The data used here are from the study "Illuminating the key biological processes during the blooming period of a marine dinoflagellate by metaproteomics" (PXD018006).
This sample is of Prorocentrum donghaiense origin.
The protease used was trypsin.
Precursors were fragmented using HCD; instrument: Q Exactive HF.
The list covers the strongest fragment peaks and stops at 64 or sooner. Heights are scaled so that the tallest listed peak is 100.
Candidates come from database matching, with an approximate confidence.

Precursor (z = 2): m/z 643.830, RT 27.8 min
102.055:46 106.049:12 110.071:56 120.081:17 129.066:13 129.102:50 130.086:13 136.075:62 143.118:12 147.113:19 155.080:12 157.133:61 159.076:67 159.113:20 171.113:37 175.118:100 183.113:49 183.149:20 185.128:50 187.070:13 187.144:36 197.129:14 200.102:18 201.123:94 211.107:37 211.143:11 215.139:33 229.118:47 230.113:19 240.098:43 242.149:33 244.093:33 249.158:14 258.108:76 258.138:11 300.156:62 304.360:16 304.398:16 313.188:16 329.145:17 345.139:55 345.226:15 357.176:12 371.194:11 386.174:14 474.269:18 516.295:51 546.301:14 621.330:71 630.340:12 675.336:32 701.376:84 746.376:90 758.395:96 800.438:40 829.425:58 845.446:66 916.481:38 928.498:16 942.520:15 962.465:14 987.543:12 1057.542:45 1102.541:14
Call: TGADLAHFEAVR
ID confidence: near certain
Formula: C56H87N17O18; Explained intensity: 35%; Bonds covered: 9 of 11; Cleavage: one end was not made by the enzyme; Order taken from the database: T1-G2, A10-V11
Peak annotations: {"y1": 175.118, "y3": 345.226, "y4": 474.269, "y5": 621.330, "y6": 758.395, "y7": 829.425, "y8": 942.520, "y9": 1057.542, "b2": 159.076, "b3": 230.113, "b4": 345.139, "y6-NH3++": 371.194, "internal GAD": 244.093, "internal ADL": 300.156, "internal GADL": 357.176, "immonium E": 102.055, "immonium H": 110.071, "immonium F": 120.081}